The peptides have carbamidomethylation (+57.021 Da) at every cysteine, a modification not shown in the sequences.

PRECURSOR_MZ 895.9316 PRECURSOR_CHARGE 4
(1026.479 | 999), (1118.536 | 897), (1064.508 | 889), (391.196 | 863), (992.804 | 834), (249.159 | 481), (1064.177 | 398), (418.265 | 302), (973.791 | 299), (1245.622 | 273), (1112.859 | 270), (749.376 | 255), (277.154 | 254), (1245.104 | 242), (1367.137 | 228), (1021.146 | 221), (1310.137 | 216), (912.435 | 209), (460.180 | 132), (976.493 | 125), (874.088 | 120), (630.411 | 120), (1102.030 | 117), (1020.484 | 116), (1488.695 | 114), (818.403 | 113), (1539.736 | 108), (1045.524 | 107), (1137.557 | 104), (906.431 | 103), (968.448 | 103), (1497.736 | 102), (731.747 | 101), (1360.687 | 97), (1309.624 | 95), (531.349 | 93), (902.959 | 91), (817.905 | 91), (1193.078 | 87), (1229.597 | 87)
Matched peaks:
  1026.48 y26+++
  1118.54 y28+++
  1064.51 y27+++ M+1
  391.20 b3
  992.80 y25+++
  249.16 internal IY-CO
  1064.18 y27+++
  418.27 y4
  973.79 y24+++
  749.38 y12++
  277.15 internal IY
  1245.10 y21++
  1367.14 y23++
  460.18 internal TGWD
  976.49 y16++
  630.41 y6
  1102.03 y18++
  1488.70 y25++
  818.40 y13++ M+1
  1137.56 y19++
  1497.74 y12
  1360.69 y11
  1309.62 y22++
  531.35 y5
  902.96 y15++
  817.91 y13++
  1193.08 y20-NH3++
Putative peptide: NIYLTGWDESQANHFAVHHDEEK(gg)DVITGLK, confident, 99%
Modified residues: a diglycine remnant of ubiquitin on K23
Formula: C158H234N44O52
Monoisotopic mass: 3579.7019 Da
Error: -1.3 ppm
Bonds covered: 18 of 29
Protein match: NADPH oxidase 2 (Cybb, Q61093)
Organism: Mus musculus
Neutral mass: 3579.697 Da
Termini: one end was not made by the enzyme

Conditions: This one is from Mus musculus. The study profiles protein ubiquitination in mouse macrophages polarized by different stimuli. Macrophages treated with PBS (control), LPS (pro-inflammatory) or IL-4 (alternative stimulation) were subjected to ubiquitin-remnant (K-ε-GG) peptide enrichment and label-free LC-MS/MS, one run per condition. Urea lysis, DTT reduction, iodoacetamide alkylation, trypsin digestion, C18 desalting, K-ε-GG antibody enrichment (PTMScan); nanoLC on 30 cm C18 column, Q Exactive Plus data-dependent top 10, positive mode. Sample details: material: macrophages; treatment: vehicle (PBS); extract: K-ε-GG ubiquitin remnant peptide enrichment. The sample was digested using trypsin. Tandem mass spectra were obtained by HCD.